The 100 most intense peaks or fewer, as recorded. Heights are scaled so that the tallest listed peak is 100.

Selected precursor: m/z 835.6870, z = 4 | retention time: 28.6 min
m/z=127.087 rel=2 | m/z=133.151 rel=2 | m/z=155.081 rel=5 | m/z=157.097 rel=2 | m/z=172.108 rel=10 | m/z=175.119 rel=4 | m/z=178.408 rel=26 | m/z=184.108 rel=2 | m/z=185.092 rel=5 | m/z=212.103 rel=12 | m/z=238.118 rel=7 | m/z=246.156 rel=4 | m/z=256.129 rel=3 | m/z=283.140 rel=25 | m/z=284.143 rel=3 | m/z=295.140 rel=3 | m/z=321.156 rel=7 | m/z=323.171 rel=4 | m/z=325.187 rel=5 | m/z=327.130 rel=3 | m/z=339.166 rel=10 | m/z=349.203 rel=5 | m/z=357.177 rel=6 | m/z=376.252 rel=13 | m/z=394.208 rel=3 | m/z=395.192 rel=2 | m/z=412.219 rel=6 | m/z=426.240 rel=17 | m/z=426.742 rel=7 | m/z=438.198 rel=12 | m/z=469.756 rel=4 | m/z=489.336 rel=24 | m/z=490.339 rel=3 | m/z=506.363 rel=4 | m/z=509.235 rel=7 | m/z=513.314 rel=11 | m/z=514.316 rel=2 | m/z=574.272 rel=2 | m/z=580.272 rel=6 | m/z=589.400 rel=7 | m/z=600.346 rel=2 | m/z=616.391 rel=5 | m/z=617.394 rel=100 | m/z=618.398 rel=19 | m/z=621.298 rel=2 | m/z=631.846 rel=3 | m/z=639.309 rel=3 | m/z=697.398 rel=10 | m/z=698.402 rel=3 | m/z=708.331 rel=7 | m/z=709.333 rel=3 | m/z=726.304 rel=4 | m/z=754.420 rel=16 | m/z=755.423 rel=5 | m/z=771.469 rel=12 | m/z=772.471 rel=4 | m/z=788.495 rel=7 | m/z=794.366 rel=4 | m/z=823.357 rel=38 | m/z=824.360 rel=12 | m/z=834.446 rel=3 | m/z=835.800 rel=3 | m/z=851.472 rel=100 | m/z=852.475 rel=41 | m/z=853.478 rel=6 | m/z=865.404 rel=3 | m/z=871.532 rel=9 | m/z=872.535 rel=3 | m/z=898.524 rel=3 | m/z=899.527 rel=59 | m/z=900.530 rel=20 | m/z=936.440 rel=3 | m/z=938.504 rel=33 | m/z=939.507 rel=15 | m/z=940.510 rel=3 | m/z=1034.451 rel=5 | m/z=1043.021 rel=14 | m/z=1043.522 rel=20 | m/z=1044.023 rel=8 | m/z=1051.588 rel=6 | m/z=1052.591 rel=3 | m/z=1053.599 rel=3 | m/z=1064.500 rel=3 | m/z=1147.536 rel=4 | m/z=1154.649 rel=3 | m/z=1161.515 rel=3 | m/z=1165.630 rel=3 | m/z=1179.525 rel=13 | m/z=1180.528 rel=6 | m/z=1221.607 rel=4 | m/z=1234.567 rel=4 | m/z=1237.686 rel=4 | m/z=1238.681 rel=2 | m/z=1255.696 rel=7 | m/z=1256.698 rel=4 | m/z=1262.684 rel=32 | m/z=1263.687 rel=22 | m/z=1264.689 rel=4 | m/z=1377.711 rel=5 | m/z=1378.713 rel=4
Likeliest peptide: (+304.21)-ALQPGQPGTTPPQDAAQDPNLSPGPSPAVAR (0.99)
Modified residues: a TMTpro tag on the N-terminus
Molecular formula: C138[13C]7H232N40[15N]2O48
Calculated monoisotopic mass: 3338.7180 Da
Precursor mass error: +0.3 ppm
Bonds covered: 19 of 30
Protein match: 11-beta-hydroxysteroid dehydrogenase type 2 (HSD11B2, P80365)
Protein's organism: Homo sapiens
Precursor neutral mass: 3338.719 Da
Residues the ladder does not order: P4-G5, P7-T9, P11-Q17, P27-V29
Assigned peaks:
internal PG-CO	127.087
tag reporter	133.151
internal PG	155.081
internal SP-CO	157.097
y(1)	175.119
internal PN-CO	184.108
internal SP	185.092
internal PN	212.103
internal PGT-H2O	238.118
y(2)	246.156
internal PGT	256.129
internal QPG	283.140
internal QPG isotope	284.143
internal PPQ	323.171
internal PNL	325.187
internal DPN	327.130
internal SPGP	339.166
y(7)^2+	349.203
internal PGTT	357.177
b(1)	376.252
internal PNLS	412.219
y(9)^2+	426.240
y(9)^2+ isotope	426.742
internal PPQD	438.198
y(10)^2+	469.756
b(2)	489.336
b(2) isotope	490.339
internal PPQDA	509.235
y(5)	513.314
y(5) isotope	514.316
internal PPQDAA	580.272
a(3)	589.400
y(6)	600.346
b(3)	617.394
b(3) isotope	618.398
y(13)^2+	631.846
y(7)	697.398
y(7) isotope	698.402
y(8)	754.420
y(8) isotope	755.423
b(5)	771.469
b(5) isotope	772.471
y(9)	851.472
y(9) isotope	852.475
y(9) 2nd isotope	853.478
a(6)	871.532
a(6) isotope	872.535
b(6)	899.527
b(6) isotope	900.530
y(10)	938.504
y(10) isotope	939.507
y(10) 2nd isotope	940.510
y(21)^2+	1043.021
y(21)^2+ isotope	1043.522
y(21)^2+ 2nd isotope	1044.023
y(11)	1051.588
y(11) isotope	1052.591
y(11) 2nd isotope	1053.599
b(9)	1154.649
y(12)	1165.630
b(10)-H2O	1237.686
b(10)-H2O isotope	1238.681
b(10)	1255.696
b(10) isotope	1256.698
y(13)	1262.684
y(13) isotope	1263.687
y(13) 2nd isotope	1264.689
y(14)	1377.711
y(14) isotope	1378.713

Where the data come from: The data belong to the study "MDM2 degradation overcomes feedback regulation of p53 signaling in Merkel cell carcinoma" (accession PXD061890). Species sampled: Homo sapiens. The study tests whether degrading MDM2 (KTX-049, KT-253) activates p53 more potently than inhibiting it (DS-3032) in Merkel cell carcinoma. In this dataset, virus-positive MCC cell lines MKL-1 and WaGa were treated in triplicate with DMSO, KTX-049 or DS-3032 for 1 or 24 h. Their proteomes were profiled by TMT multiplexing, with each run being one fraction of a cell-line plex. Peptides were produced with trypsin as the protease. For these measurements the instrument was Orbitrap Fusion Lumos and fragmentation was done by HCD.